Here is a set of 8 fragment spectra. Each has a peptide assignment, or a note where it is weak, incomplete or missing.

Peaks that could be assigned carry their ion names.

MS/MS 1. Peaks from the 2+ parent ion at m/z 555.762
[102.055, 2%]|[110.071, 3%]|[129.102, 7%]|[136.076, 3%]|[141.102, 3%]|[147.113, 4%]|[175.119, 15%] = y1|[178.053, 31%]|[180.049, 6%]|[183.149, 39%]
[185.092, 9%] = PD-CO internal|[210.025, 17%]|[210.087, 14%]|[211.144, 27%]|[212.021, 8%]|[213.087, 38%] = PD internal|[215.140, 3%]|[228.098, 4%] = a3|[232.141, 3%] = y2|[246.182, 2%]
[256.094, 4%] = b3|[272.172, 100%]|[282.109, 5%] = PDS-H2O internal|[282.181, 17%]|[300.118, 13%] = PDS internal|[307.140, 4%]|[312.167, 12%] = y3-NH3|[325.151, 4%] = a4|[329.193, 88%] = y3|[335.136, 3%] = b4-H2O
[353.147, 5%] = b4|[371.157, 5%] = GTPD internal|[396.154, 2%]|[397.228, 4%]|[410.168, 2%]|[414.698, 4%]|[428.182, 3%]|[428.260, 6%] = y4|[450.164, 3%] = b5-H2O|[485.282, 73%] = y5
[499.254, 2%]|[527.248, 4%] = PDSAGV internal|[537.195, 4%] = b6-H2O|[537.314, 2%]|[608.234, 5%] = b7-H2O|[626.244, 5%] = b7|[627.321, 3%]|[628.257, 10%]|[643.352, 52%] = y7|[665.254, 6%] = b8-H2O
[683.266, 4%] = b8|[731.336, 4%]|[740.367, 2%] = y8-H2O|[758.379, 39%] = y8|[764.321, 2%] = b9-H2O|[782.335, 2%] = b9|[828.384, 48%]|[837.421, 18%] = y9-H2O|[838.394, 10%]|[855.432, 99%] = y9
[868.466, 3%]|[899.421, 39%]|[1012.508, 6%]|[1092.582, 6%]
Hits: {"N(-17.03)GTPDSAGVPGR": "70%"}
Precursor neutral mass: 1109.509 Da

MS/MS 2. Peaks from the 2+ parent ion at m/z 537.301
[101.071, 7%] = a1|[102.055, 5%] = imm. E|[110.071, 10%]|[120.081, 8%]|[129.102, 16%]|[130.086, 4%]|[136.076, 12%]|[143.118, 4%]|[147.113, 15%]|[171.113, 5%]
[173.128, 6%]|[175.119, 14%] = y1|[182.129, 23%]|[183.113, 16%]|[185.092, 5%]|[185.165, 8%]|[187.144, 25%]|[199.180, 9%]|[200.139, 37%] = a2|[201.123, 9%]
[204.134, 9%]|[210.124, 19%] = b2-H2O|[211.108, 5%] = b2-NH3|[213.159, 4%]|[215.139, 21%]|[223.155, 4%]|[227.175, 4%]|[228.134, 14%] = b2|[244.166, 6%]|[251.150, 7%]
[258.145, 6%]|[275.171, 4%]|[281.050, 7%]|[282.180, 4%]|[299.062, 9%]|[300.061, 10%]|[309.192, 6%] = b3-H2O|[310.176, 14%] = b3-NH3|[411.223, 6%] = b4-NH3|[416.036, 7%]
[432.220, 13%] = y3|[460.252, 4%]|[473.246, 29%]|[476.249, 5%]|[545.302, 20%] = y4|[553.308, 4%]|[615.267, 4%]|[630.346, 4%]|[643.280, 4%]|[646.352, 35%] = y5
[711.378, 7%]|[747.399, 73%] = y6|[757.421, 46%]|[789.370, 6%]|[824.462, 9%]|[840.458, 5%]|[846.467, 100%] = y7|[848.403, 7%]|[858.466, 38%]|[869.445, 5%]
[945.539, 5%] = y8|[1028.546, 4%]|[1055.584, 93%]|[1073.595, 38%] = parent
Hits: {"QVVTTLQER": "99%"}
Theoretical neutral mass: 1072.5877 Da
Backbone bonds with an ion: 7 of 8
Precursor neutral mass: 1072.587 Da

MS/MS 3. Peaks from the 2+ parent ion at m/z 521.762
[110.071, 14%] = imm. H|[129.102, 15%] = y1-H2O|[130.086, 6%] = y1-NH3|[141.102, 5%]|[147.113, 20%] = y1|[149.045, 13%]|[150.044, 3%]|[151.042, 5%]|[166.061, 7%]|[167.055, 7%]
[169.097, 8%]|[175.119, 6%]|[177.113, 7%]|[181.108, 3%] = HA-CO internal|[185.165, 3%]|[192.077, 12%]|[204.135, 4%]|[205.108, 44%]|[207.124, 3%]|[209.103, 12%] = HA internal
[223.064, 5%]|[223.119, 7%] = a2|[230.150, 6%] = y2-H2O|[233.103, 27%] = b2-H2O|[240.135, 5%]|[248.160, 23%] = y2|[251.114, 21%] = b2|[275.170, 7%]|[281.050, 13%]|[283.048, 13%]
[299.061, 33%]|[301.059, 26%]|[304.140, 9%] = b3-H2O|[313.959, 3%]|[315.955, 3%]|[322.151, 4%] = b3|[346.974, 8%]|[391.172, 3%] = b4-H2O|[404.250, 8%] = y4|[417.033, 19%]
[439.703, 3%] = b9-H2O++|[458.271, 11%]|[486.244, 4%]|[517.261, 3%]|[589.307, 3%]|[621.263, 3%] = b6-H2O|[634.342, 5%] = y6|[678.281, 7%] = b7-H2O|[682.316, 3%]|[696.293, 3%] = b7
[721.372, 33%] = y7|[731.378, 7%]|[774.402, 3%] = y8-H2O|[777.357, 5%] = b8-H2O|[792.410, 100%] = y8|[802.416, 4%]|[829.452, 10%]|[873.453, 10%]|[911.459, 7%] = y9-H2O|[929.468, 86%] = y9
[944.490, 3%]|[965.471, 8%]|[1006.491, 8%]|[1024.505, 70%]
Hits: {"(+42.01)-AHASTEGVTK": "80%"}
Precursor neutral mass: 1041.509 Da

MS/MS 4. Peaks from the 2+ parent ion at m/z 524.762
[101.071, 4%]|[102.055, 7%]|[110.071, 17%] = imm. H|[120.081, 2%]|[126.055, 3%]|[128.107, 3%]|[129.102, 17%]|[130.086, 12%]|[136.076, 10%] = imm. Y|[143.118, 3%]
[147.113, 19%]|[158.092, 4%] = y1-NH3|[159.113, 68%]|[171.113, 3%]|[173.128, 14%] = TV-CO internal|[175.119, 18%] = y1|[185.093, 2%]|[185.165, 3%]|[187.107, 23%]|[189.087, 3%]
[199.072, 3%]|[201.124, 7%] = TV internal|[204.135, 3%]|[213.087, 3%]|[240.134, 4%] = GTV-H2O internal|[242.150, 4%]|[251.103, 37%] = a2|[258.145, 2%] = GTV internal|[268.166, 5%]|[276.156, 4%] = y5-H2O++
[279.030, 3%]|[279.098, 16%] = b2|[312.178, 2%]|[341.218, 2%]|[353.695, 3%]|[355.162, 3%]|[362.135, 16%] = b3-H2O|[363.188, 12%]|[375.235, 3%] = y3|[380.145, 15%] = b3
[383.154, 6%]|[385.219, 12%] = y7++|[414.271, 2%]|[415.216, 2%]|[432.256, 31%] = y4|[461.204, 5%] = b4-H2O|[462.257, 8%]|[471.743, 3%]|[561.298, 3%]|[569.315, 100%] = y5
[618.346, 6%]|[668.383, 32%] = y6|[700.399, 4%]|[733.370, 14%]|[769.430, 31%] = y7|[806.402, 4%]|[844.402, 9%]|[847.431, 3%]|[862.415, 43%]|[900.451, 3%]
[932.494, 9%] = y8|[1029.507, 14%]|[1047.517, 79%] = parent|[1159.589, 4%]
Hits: {"DYTVHGTVR with an M+1 precursor": "90%"}
Theoretical neutral mass: 1046.5145 Da
Backbone bonds with an ion: 7 of 8
Precursor neutral mass: 1047.509 Da (M+1 peak)

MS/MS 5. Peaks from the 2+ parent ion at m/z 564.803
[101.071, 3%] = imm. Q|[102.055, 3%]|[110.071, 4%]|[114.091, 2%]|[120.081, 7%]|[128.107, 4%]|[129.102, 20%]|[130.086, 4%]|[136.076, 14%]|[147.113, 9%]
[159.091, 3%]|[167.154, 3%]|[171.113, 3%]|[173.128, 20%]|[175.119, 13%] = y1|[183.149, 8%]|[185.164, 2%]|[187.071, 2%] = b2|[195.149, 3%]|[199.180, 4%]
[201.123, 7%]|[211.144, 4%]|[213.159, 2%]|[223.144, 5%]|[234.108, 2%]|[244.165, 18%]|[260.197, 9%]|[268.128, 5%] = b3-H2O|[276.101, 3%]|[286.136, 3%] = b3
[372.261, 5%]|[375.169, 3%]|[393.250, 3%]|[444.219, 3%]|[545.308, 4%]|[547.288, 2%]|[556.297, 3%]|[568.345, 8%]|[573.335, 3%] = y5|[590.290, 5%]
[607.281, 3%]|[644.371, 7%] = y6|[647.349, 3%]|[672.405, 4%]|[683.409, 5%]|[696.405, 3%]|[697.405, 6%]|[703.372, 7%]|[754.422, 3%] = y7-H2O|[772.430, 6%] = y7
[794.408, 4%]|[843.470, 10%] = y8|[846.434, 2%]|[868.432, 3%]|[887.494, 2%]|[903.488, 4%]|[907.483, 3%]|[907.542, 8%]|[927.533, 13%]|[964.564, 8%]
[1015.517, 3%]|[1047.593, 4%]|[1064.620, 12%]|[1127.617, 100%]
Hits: {"(+42.01)-GSVAQAGDLLR": "35%"}
Precursor neutral mass: 1127.591 Da

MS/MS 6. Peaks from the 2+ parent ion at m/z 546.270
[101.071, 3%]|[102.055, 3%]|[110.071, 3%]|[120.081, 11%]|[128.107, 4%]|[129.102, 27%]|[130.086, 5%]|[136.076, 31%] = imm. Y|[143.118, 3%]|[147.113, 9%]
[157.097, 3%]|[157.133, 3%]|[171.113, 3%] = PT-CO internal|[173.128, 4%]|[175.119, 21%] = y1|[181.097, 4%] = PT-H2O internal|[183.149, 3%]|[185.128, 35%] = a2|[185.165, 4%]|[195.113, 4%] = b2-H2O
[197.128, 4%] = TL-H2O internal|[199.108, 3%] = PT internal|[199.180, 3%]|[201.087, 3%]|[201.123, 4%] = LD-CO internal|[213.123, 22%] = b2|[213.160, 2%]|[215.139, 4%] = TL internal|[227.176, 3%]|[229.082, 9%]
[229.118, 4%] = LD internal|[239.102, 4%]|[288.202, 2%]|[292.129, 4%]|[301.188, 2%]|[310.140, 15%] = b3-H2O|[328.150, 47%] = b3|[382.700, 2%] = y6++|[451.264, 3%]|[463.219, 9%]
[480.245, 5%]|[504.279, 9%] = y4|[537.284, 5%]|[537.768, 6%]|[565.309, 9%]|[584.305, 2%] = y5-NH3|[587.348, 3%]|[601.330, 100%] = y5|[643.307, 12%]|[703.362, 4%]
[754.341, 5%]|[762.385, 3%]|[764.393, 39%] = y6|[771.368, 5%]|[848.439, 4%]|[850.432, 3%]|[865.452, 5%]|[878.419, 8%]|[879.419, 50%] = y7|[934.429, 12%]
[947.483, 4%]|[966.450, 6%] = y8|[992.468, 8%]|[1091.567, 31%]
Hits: {"(+26.02)-VSDYPTLDR": "85%"}
Theoretical neutral mass: 1090.5295 Da
Backbone bonds with an ion: 6 of 8
Precursor neutral mass: 1090.525 Da

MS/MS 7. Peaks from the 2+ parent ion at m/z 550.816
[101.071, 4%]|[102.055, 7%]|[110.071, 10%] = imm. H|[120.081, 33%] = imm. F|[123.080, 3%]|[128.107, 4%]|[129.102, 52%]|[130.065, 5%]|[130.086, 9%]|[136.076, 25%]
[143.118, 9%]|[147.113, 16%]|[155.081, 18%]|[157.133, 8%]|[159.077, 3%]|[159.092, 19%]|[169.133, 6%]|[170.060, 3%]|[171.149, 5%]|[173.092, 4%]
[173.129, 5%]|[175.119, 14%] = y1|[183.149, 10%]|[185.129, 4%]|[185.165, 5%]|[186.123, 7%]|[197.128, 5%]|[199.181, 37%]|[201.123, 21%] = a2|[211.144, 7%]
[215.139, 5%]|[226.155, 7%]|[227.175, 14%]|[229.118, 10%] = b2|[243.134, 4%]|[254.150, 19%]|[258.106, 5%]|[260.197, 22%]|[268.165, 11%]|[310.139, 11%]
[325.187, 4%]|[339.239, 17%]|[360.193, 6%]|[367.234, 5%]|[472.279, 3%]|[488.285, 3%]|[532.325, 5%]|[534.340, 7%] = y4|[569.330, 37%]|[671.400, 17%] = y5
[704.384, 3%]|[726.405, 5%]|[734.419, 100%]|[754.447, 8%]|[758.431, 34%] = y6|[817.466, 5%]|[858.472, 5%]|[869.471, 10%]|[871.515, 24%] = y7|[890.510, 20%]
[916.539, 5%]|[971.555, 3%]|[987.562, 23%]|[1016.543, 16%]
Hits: {"DIISHFVLR with an M+1 precursor": "99%"}
Theoretical neutral mass: 1098.6186 Da
Backbone bonds with an ion: 5 of 8
Precursor neutral mass: 1099.617 Da (M+1 peak)

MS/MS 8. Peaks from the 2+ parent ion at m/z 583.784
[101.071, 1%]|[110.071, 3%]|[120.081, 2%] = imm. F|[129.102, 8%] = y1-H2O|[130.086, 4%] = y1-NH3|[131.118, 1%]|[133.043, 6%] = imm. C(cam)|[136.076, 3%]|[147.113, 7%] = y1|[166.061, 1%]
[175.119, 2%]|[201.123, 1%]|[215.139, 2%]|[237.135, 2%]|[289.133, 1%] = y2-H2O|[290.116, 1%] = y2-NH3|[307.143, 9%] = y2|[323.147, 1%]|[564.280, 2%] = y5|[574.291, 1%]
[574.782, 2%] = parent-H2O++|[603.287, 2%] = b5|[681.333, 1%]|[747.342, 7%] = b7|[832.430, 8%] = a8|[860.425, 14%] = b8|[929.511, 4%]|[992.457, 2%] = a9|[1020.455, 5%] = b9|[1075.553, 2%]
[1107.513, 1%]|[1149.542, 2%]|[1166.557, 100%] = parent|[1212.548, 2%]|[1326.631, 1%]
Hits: {"(+26.02)-RGFSESGLC(+57.02)K": "25%"}
Precursor neutral mass: 1165.553 Da

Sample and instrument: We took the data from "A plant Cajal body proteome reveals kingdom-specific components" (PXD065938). Species sampled: Nicotiana benthamiana. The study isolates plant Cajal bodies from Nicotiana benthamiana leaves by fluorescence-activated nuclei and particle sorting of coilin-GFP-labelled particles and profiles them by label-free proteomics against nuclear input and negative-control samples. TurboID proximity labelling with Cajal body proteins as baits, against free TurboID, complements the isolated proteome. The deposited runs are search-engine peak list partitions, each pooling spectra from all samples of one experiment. Digested with trypsin. The software merged each recognised isotope cluster into one peak at charge 1.